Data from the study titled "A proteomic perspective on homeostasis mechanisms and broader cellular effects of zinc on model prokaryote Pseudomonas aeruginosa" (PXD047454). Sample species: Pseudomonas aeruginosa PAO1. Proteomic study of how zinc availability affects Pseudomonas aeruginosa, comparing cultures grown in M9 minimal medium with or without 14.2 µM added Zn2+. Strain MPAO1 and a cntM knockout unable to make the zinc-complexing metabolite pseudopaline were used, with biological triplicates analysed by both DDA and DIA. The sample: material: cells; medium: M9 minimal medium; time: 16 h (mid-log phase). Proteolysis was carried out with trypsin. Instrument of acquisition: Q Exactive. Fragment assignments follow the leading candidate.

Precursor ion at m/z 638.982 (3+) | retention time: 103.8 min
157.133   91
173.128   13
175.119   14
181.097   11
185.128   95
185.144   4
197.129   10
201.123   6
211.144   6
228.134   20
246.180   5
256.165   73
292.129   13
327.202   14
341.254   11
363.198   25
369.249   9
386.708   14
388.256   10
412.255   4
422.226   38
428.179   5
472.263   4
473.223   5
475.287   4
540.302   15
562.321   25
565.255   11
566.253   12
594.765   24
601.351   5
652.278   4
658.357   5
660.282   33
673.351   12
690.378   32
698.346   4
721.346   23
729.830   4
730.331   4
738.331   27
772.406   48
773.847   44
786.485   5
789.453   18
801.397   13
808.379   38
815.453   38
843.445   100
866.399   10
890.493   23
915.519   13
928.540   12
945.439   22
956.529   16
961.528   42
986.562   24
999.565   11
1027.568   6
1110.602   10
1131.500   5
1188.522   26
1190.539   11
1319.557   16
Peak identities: 175.12 [y1]; 363.20 [y3]; 565.26 [y5]; 721.35 [y7]; 808.38 [y8]; 945.44 [y9]; 473.22 [y9(2+)]; 1131.50 [y11]; 566.25 [y11(2+)]; 1188.52 [y12]; 594.77 [y12(2+)]; 1319.56 [y13]; 660.28 [y13(2+)]; 738.33 [y15(2+)]; 773.85 [y16(2+)]; 185.13 [b2]; 256.17 [b3]; 369.25 [b4]; 157.13 [a2]; 341.25 [a4]; 228.13 [int. AGV]
Likeliest peptide: ALAIAGVMGGEHSGVSDSTR (99%)
PTMs: none | Formula: C78H131N25O29S | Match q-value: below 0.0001 | Observed mass: 1913.924 Da | Residues the ladder does not order: A1-L2, G6-V7, G10-E11, G14-V15, S16-D17, S18-T19
Probable co-eluting peptide: RPIYAGNAIATVQSSAAVK, charge 3, m/z 639.69; its peaks: 246.18 [y2]; 388.26 [y4]; 475.29 [y5]; 562.32 [y6]; 690.38 [y7]; 772.41 [b7]; 843.45 [b8]; 890.49 [y9]; 956.53 [b9]; 961.53 [y10]; 1027.57 [b10]